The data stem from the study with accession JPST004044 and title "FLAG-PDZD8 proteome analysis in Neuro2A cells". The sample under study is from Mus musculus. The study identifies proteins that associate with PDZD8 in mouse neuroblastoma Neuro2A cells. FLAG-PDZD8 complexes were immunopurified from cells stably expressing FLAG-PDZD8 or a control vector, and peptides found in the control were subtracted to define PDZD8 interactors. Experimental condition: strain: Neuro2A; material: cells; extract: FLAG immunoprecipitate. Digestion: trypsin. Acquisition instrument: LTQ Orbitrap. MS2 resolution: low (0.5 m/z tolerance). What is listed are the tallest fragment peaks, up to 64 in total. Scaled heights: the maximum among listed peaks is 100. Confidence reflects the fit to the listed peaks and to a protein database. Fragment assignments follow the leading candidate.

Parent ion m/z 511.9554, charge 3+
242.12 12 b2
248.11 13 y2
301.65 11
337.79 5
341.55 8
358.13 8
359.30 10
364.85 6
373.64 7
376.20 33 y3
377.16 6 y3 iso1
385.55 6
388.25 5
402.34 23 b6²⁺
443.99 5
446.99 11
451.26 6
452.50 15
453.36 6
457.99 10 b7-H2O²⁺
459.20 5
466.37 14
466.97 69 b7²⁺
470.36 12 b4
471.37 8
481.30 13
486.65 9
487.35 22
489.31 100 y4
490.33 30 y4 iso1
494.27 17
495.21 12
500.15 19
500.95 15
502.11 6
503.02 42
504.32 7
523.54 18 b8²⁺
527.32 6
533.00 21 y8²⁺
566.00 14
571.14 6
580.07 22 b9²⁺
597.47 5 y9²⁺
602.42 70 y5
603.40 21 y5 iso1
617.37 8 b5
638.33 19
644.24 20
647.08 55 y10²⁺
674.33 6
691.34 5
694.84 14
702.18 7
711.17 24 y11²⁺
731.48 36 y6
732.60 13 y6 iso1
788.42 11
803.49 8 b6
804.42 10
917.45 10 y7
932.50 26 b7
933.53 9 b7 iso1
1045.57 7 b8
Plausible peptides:
  IKVEFE[Carbamidomethyl]ELLQTK 0.60
  IKVE[Carbamidomethyl]FEELLQTK 0.10
  other 0.30
The fragments leave the site open.
Neutral mass: 1532.844 Da